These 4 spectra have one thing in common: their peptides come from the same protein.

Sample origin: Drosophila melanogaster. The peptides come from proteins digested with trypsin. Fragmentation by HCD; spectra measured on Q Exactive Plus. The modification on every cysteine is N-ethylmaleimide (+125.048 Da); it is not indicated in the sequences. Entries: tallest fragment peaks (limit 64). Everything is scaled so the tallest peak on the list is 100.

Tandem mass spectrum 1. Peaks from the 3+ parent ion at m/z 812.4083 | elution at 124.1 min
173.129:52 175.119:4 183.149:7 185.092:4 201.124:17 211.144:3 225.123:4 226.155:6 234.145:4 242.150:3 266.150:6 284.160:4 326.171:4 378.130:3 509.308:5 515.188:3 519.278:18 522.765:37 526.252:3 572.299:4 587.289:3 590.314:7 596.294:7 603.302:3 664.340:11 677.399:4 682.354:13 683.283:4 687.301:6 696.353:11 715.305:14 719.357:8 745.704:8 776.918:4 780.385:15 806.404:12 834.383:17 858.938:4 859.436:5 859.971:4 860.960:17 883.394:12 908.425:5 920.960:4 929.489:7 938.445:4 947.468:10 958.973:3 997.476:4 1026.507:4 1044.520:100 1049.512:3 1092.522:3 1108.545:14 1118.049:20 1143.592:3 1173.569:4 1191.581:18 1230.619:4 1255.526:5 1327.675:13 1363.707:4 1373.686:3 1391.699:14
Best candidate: SIFDDHPAPKPSVPLDEAPSTSK (99%)
Assignments: 234.15 = y2 | 519.28 = y5 | 590.31 = y6 | 719.36 = y7 | 834.38 = y8 | 947.47 = y9 | 1044.52 = y10 | 522.77 = y10²⁺ | 1143.59 = y11 | 572.30 = y11²⁺ | 1230.62 = y12 | 1327.68 = y13 | 664.34 = y13²⁺ | 776.92 = y15²⁺ | 860.96 = y17²⁺ | 929.49 = y18²⁺ | 1118.05 = y21²⁺ | 745.70 = y21³⁺ | 201.12 = b2 | 715.31 = b6 | 883.39 = b8 | 1108.55 = b10 | 603.30 = b11²⁺ | 1391.70 = b13 | 696.35 = b13²⁺ | 858.94 = b16²⁺ | 958.97 = b18²⁺ | 1026.51 = y10-H2O | 1373.69 = b13-H2O | 173.13 = a2 | 1363.71 = a13 | 806.40 = p-H2O³⁺ | 183.15 = int PL-CO | 185.09 = int PS | 211.14 = int PL | 226.16 = int PK | 266.15 = int PAP | 284.16 = int PSV | 326.17 = int PLD | 378.13 = int FDD | 509.31 = int PKPSV | 515.19 = int FDDH | 526.25 = int PLDEA | 859.44 = b16²⁺ 13C

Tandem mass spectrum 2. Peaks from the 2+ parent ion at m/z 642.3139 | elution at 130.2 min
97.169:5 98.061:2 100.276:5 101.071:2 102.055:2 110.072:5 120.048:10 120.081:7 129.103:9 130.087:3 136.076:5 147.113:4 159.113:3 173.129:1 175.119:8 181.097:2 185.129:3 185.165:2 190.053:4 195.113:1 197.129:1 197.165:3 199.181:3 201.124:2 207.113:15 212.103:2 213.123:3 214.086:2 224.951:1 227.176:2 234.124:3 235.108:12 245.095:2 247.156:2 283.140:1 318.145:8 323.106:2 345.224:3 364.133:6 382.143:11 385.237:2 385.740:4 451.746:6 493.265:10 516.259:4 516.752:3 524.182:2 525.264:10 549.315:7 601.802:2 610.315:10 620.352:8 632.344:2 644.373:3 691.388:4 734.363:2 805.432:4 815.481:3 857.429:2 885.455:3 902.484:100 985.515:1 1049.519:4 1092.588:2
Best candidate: SFM(+15.99)PNAAGFGLR (99%)
Assignments: 175.12 = y1 | 345.22 = y3 | 549.32 = y5 | 620.35 = y6 | 691.39 = y7 | 805.43 = y8 | 902.48 = y9 | 451.75 = y9²⁺ | 1049.52 = y10 | 525.26 = y10²⁺ | 235.11 = b2 | 382.14 = b3 | 885.46 = y9-NH3 | 985.52 = y10-CH4SO | 493.27 = y10-CH4SO²⁺ | 516.75 = y10-NH3²⁺ | 318.15 = b3-CH4SO | 364.13 = b3-H2O | 207.11 = a2 | 610.32 = p-CH4SO²⁺ | 212.10 = int PN | 245.10 = int M(+15.99)P | 283.14 = int PNA | 120.08 = Imm-F

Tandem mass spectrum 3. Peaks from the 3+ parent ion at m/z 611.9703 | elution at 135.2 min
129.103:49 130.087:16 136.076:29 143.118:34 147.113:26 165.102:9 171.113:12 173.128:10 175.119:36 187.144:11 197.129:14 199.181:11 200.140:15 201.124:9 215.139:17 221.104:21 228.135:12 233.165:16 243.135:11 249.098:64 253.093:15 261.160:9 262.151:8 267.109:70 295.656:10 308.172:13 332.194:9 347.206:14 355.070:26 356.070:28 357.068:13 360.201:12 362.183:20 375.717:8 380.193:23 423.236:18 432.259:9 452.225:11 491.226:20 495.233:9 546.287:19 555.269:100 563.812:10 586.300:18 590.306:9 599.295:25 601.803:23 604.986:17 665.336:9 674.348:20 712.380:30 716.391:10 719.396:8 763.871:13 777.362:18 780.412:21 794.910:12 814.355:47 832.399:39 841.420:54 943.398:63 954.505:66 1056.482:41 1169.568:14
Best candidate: AVHDNKLLECYFTR (99%)
Assignments: 175.12 = y1 | 423.24 = y3 | 586.30 = y4 | 814.36 = y5 | 943.40 = y6 | 1056.48 = y7 | 1169.57 = y8 | 763.87 = y11²⁺ | 832.40 = y12²⁺ | 555.27 = y12³⁺ | 171.11 = b2 | 308.17 = b3 | 665.34 = b6 | 143.12 = a2 | 495.23 = int HDNK | 136.08 = Imm-Y

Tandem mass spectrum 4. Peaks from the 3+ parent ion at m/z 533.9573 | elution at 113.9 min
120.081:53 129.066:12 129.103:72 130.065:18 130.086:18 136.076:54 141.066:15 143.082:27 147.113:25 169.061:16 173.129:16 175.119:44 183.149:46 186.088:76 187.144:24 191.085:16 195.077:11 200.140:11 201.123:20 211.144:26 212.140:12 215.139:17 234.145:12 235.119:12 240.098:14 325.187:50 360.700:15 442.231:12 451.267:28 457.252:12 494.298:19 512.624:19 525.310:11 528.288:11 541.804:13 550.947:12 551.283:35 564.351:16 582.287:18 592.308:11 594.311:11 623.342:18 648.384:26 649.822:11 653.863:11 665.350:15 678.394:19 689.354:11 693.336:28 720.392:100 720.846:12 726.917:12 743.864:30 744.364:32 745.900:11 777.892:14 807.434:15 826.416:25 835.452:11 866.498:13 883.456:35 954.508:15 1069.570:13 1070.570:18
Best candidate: M(+15.99)KEIKFENLYIR (99%)
Assignments: 175.12 = y1 | 451.27 = y3 | 564.35 = y4 | 678.39 = y5 | 807.43 = y6 | 954.51 = y7 | 541.80 = y8²⁺ | 726.92 = y11²⁺ | 653.86 = y10-H2O²⁺ | 212.14 = b2-CH4SO | 512.62 = p-CH4SO³⁺ | 120.08 = Imm-F | 136.08 = Imm-Y
Further peaks fit a co-eluting peptide: ANYPELFSK (2+, m/z 534.77): 147.11 = y1 | 186.09 = b2 | 234.15 = y2 | 494.30 = y4 | 623.34 = y5 | 720.39 = y6 | 883.46 = y7

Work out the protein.
HECT-type E3 ubiquitin transferase (HUWE1, X2JF73).